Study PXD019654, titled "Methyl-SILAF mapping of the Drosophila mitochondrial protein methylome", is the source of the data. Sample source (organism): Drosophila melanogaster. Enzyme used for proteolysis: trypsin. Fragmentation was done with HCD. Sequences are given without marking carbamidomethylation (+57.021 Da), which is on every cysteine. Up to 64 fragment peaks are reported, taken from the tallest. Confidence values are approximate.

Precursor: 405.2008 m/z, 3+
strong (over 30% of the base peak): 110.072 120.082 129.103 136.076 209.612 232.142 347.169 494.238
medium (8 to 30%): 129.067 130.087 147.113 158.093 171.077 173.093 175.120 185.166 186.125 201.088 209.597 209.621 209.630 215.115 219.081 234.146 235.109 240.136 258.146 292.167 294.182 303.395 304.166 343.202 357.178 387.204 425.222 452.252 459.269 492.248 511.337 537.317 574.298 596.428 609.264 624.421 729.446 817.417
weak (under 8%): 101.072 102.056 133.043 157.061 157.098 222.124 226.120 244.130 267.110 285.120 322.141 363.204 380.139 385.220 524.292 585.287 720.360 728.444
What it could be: {"YKAELDFDGR": "near certain"}
PTMs: none
Chemical formula: C54H80N14O18
Precursor error: +2.5 ppm
Matched intensity: 42%
Cleavages seen: 8 of 9
Measured neutral mass: 1212.581 Da
Residues whose order the peaks leave open: Y1-K2
Fragment ions: 102.056 imm E, 120.082 imm F, 136.076 imm Y, 158.093 y1-NH3, 173.093 AE-CO internal, 175.120 y1, 201.088 AE internal, 215.115 y2-NH3, 232.142 y2, 292.167 b2, 347.169 y3, 363.204 b3, 492.248 b4, 494.238 y4, 609.264 y5, 720.360 b6